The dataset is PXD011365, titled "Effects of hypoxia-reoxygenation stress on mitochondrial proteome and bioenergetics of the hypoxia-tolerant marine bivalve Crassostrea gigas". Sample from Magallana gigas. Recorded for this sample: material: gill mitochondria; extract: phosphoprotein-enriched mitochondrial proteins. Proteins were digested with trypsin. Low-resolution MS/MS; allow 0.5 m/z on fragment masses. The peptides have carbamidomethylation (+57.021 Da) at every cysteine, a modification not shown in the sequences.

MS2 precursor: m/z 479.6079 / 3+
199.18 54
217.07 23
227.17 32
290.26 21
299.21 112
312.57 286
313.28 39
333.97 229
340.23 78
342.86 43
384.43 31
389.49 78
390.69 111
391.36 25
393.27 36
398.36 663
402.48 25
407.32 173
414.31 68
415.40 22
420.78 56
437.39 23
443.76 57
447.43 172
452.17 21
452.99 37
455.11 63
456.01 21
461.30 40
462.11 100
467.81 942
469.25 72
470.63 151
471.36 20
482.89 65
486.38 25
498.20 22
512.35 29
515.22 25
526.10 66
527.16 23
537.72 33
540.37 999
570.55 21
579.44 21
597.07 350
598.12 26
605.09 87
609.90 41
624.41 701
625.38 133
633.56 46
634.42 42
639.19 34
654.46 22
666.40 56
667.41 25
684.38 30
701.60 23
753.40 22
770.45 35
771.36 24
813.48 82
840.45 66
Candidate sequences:
- QLNIQSEPIPLGK, probability 0.99
PTMs: none; Chemical formula: C64H109N17O20; Theoretical neutral mass: 1435.8035 Da; Precursor mass error: -1.1 ppm; Backbone bonds with an ion: 5 of 12; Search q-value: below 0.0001
Fragment matches: y4 at 414.31, y6 +PI at 624.41, y6 2+ at 312.57, y7 +E at 753.40, y8 +S at 840.45, y8 2+ at 420.78, b4 at 469.25, b6 +QS at 684.38, b7 +E at 813.48, b7 2+ at 407.32, b6-H2O 2+ at 333.97, b7-H2O 2+ at 398.36, y3-H2O or b5 2+ at 299.21, y4 13C at 415.40, y6 13C at 625.38